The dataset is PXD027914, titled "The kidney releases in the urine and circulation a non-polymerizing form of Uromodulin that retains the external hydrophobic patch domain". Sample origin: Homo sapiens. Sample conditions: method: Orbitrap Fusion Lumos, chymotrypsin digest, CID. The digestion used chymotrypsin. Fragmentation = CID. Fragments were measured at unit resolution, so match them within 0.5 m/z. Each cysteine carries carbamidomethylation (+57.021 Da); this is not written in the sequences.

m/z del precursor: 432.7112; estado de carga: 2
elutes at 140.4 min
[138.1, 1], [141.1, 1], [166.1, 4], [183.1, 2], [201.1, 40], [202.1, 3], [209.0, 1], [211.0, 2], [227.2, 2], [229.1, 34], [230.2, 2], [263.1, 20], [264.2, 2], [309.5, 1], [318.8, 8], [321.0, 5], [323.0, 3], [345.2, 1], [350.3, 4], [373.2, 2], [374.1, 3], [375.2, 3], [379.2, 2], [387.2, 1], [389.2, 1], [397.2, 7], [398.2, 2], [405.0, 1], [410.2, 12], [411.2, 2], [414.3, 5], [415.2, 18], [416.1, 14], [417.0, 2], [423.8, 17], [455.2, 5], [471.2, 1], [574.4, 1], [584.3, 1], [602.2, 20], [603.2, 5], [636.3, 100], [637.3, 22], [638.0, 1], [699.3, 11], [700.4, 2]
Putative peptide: DLPEFPF
Posterior probability: 0.99
Also possible: none in contention
Elemental formula: C43H57N7O12
Calculated mass: 863.4065 Da
Identified fragments:
* 166.1 = y1
* 263.1 = y2
* 410.2 = y3
* 636.3 = y5
* 229.1 = b2
* 455.2 = b4
* 602.2 = b5
* 699.3 = b6
* 201.1 = a2
* 423.8 = p-H2O++
* 411.2 = y3 13C
* 603.2 = b5 13C
* 637.3 = y5 13C
* 700.4 = b6 13C